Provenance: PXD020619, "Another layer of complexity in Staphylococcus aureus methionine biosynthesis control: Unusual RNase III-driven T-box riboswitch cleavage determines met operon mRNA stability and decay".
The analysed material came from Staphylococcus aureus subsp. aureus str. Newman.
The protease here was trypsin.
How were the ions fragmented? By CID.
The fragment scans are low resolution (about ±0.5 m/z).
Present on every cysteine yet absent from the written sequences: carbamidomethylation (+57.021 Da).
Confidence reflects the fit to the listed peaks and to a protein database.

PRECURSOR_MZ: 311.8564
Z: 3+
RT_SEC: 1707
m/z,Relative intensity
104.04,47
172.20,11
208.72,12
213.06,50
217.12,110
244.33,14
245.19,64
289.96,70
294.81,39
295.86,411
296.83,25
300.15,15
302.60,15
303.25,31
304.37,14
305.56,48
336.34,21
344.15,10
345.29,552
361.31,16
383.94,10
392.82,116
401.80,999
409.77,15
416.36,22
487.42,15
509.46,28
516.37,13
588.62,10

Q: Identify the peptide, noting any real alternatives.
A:
1) MLTTAIKR, near certain, 99%

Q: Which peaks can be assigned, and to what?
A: 217.12 a2, 245.19 b2, 294.81 y5^2+, 303.25 y2, 336.34 y6-H2O^2+, 345.29 y6^2+, 392.82 y7-H2O^2+, 401.80 y7^2+, 416.36 y3